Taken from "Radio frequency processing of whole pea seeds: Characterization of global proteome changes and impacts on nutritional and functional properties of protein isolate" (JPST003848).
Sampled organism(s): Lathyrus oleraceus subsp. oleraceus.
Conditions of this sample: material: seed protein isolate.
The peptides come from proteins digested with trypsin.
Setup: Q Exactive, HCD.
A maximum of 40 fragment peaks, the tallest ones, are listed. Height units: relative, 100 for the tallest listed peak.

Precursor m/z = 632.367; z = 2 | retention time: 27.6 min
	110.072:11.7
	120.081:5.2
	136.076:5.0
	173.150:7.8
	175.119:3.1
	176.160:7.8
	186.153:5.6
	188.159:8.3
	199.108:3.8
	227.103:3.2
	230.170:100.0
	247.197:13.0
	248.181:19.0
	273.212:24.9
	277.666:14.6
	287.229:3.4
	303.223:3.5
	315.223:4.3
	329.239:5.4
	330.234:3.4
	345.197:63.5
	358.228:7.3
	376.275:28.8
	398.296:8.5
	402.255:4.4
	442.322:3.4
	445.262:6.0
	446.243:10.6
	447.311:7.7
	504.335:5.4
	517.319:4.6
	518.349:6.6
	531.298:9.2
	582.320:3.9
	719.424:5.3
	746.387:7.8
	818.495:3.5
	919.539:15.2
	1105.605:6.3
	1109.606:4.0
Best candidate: [TMT6plex]-DTVSNAAK[TMT6plex]
ID confidence: almost certain, 99%
PTMs: a TMT 6/10/11-plex tag on the N-terminus and a TMT 6/10/11-plex tag on K8; Chemical formula: C48[13C]8H96N12[15N]2O18; Share of listed intensity explained: 55%
Assignments: whole tag at 230.17, b1+ at 345.20, y1+ at 376.28, b2+ at 446.24, y2+ at 447.31, a3+ at 517.32, y3+ at 518.35, y5+ at 719.42, b5+ at 746.39, y6+ at 818.50, y7+ at 919.54